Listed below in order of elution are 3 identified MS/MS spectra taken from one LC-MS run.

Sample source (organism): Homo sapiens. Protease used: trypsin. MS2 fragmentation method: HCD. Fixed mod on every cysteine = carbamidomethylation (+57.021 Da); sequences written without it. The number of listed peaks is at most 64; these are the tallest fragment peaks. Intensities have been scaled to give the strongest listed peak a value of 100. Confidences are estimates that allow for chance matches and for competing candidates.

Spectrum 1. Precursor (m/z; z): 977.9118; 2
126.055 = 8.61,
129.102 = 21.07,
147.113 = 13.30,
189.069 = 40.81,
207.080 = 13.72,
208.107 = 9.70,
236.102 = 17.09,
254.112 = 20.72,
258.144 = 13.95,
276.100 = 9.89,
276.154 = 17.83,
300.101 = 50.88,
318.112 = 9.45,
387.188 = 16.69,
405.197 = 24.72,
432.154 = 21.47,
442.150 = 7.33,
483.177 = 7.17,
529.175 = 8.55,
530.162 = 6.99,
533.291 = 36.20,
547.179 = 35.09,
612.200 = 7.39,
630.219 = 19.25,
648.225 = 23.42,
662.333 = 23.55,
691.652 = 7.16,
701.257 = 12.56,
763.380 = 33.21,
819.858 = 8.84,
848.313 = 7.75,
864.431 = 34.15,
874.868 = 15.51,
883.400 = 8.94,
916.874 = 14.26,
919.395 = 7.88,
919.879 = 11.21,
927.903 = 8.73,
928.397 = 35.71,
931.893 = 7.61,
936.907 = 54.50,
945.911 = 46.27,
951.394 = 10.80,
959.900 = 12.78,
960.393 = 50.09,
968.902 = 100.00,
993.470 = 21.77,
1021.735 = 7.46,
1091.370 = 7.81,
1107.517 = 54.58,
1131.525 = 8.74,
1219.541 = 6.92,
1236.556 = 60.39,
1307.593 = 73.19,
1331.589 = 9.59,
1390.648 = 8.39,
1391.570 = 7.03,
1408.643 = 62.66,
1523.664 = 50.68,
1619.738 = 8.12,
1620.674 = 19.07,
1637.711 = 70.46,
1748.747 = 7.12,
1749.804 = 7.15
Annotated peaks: 147.113 [y1], 276.154 [y2], 405.197 [y3], 533.291 [y4], 662.333 [y5], 763.380 [y6], 864.431 [y7], 993.470 [y8], 1107.517 [y9], 1236.556 [y10], 1307.593 [y11], 1408.643 [y12], 1523.664 [y13], 1637.711 [y14], 318.112 [b2], 432.154 [b3], 547.179 [b4], 648.225 [b5], 848.313 [b7], 129.102 [y1-H2O], 258.144 [y2-H2O], 387.188 [y3-H2O], 1219.541 [y10-NH3], 1620.674 [y14-NH3], 1748.747 [y15-NH3], 874.868 [y15-NH3^2+], 254.112 [b2-CH4SO], 300.101 [b2-H2O], 529.175 [b4-H2O], 630.219 [b5-H2O], 701.257 [b6-H2O], 945.911 [p-CH4SO^2+], 968.902 [p-H2O^2+]
Possible sequences: {"(ac)-M(ox)QNDTAENETTEKEEK": 0.99}
Calculated mass: 1953.8109 Da | Neutral mass: 1953.809 Da

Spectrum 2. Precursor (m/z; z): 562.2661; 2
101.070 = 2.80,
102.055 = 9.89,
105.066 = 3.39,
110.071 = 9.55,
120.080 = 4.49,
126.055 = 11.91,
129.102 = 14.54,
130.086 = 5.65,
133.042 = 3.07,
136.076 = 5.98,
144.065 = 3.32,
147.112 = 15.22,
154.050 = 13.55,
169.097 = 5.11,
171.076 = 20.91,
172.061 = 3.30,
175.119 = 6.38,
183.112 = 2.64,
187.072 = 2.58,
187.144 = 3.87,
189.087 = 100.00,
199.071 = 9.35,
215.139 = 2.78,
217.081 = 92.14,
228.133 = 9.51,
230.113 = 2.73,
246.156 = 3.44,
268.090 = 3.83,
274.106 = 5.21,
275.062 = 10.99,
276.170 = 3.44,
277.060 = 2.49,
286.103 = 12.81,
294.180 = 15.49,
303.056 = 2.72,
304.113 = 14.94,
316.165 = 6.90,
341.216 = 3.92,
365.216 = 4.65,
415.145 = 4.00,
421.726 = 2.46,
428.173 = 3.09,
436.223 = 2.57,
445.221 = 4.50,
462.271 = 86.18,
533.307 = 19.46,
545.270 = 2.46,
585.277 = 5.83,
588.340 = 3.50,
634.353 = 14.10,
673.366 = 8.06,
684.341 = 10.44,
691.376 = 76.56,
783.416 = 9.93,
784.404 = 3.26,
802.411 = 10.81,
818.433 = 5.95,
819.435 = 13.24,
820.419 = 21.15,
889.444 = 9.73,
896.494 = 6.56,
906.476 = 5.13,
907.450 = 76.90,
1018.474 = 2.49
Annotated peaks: 147.112 [y1], 294.180 [y2], 365.216 [y3], 462.271 [y4], 533.307 [y5], 634.353 [y6], 691.376 [y7], 820.419 [y8], 907.450 [y9], 217.081 [b2], 304.113 [b3], 129.102 [y1-H2O], 130.086 [y1-NH3], 276.170 [y2-H2O], 673.366 [y7-H2O], 802.411 [y8-H2O], 889.444 [y9-H2O], 445.221 [y9-H2O^2+], 1018.474 [y10-H2O], 199.071 [b2-H2O], 286.103 [b3-H2O], 415.145 [b4-H2O], 189.087 [a2], 169.097 [internal-AP], 187.072 [internal-Q(deam)G], 230.113 [internal-GTA], 316.165 [internal-PAF], 102.055 [E immonium], 120.080 [F immonium]
Possible sequences: {"SESQ(deam)GTAPAFK": 0.99}
Calculated mass: 1122.5193 Da | Neutral mass: 1122.518 Da

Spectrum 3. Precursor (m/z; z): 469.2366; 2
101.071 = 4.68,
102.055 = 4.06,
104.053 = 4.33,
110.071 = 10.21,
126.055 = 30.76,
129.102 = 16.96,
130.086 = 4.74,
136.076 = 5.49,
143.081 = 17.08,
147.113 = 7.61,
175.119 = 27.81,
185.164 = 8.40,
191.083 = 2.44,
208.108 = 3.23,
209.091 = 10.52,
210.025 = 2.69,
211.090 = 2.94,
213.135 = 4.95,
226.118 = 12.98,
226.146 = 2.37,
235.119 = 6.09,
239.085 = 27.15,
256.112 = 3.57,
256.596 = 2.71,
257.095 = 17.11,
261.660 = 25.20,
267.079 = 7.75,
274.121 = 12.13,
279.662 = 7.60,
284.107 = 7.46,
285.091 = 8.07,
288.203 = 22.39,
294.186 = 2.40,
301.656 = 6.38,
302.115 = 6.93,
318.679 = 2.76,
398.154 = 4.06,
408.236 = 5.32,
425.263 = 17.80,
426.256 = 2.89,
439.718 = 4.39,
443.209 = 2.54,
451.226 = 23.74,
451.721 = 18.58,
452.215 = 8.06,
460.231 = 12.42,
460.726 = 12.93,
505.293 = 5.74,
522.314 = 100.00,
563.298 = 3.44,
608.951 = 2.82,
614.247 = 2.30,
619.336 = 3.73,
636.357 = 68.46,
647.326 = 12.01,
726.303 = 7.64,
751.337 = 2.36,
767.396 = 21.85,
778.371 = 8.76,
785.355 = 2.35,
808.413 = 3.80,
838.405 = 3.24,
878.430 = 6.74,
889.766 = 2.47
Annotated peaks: 175.119 [y1], 288.203 [y2], 425.263 [y3], 522.314 [y4], 261.660 [y4^2+], 636.357 [y5], 318.679 [y5^2+], 767.396 [y6], 302.115 [b2], 408.236 [y3-NH3], 505.293 [y4-NH3], 619.336 [y5-NH3], 284.107 [b2-H2O], 285.091 [b2-NH3], 143.081 [a1], 274.121 [a2], 460.231 [p-H2O^2+], 460.726 [p-NH3^2+], 235.119 [internal-PH], 101.071 [Q immonium], 104.053 [M immonium], 110.071 [H immonium]
Possible sequences: {"(ac)-QMNPHIR": 0.99}
Calculated mass: 936.4600 Da | Neutral mass: 936.459 Da